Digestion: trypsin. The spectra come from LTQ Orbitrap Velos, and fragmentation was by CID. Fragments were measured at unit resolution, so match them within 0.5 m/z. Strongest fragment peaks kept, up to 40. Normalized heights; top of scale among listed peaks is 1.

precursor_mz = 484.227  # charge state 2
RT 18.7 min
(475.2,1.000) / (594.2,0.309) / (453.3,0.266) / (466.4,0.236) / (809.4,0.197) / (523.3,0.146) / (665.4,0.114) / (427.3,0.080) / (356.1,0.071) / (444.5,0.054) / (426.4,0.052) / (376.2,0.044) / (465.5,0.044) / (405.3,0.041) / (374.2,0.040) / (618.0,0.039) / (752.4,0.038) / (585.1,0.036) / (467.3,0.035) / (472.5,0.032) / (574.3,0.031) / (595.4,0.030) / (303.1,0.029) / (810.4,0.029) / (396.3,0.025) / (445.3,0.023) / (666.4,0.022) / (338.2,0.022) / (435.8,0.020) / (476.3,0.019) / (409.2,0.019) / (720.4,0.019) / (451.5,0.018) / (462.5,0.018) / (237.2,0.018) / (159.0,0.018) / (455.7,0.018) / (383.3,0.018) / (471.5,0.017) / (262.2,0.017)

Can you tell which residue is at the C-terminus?
Lysine (K).

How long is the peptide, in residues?
10 residues.

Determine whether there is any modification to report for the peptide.
No, nothing to report.

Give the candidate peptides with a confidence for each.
{"GTGSAAFNDK": "99%"}

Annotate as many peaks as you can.
262.2 (y2), 303.1 (b4), 356.1 (b5-18), 374.2 (b5), 376.2 (y3), 405.3 (y8^2), 427.3 (b6-18), 445.3 (b6), 475.2 (parent-18^2), 523.3 (y4), 574.3 (b7-18), 594.2 (y5), 595.4 (y5 iso1), 665.4 (y6), 666.4 (y6 iso1), 752.4 (y7), 809.4 (y8), 810.4 (y8 iso1)

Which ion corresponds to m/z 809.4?
The m/z 809.4 peak is y8, meaning the last 8 residues (GSAAFNDK), charge 1+.

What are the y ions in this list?
y2, y3, y4, y5, y6, y7 and y8.